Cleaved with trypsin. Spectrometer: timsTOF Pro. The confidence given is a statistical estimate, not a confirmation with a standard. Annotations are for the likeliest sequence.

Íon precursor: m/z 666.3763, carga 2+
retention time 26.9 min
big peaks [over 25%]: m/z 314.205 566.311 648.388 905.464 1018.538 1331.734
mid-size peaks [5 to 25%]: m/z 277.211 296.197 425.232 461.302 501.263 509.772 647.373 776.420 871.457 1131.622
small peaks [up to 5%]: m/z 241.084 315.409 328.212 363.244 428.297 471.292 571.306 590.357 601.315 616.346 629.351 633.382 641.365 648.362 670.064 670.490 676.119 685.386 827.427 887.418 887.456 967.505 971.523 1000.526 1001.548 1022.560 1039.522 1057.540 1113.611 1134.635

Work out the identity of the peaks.
461.302	y4
590.357	y5 +E
647.373	y6 +G
776.420	y7 +E
905.464	y8 +E
1018.538	y9 +I
509.772	y9^2+
1131.622	y10 +L
566.311	y10^2+
314.205	b3 +TVL
685.386	b6 +IEE
871.457	b8 +GE
1057.540	b10 +VS
629.351	y6-H2O
887.456	y8-H2O
1000.526	y9-H2O
501.263	y9-NH3^2+
1113.611	y10-H2O
296.197	b3-H2O
1039.522	b10-H2O
1331.734	precursor

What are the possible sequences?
{"TVLIEEGEVSKK": "very strong, 99%"}

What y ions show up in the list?
y4, y5, y6, y7, y8, y9 and y10.

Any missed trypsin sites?
Cleavage was missed after K11, for a total of 1.

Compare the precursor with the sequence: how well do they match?
Referenced to the computed m/z of 666.3745, the error is +2.7 ppm.

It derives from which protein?
Cyclic nucleotide-binding protein (BKM63_18095, A0A1J7C509), residues 32 to 43.